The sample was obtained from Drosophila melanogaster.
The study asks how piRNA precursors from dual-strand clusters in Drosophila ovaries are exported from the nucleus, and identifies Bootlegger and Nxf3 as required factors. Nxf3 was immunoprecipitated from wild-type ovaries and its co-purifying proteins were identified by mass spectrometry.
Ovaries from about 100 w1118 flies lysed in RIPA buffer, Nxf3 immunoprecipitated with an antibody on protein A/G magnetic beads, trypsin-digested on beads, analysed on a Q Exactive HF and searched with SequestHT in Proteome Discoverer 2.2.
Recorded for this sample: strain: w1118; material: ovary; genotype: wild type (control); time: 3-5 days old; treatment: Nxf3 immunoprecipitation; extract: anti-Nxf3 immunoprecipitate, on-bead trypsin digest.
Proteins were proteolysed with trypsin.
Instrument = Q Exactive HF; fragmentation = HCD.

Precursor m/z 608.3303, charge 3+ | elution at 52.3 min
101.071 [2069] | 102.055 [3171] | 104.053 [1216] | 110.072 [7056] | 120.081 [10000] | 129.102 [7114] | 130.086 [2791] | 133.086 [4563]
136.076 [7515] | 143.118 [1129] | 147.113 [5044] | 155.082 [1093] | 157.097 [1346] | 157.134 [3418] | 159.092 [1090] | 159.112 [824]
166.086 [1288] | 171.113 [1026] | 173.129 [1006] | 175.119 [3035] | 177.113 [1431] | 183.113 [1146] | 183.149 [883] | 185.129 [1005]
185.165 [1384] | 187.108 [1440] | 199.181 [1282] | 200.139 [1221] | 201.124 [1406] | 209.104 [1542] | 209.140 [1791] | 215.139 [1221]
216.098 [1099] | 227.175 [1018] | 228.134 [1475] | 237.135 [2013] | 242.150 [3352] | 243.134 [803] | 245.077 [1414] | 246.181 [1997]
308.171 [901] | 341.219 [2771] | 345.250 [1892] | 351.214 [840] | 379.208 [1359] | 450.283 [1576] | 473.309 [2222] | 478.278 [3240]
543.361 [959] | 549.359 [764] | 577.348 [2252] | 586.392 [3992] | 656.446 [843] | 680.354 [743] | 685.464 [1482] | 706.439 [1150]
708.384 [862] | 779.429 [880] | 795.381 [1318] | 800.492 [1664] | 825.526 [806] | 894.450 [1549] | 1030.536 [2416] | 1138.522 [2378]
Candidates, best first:
1. VGIAHVMADEDVIQVVK: 0.99
Mods: none | Theoretical neutral mass: 1821.9659 Da | Share of listed intensity explained: 49% | Backbone bonds with an ion: 14 of 16 | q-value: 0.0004 | From protein: AT06125p (Dmel\CG6195, Q9VDV2) | Position in protein: 346-362 | Species: Drosophila melanogaster | Neutral mass: 1821.969 Da | Residues whose order the peaks leave open: V1-G2, I3-A4
Assignments:
a2 129.102
H immonium 110.072
y1 147.113
y5 586.392
int. GIA 242.150
b5 478.278
E immonium 102.055
y1-NH3 130.086
b4 341.219
b11 1138.522
b6 577.348
y4 473.309
Q immonium 101.071
y2 246.181
y3 345.250
y7 800.492
a5 450.283
b9 894.450
y6 685.464
int. GIAH 379.208
b2 157.097
M immonium 104.053
y3^2 173.129
int. AHV 308.171
b8 779.429
b7 708.384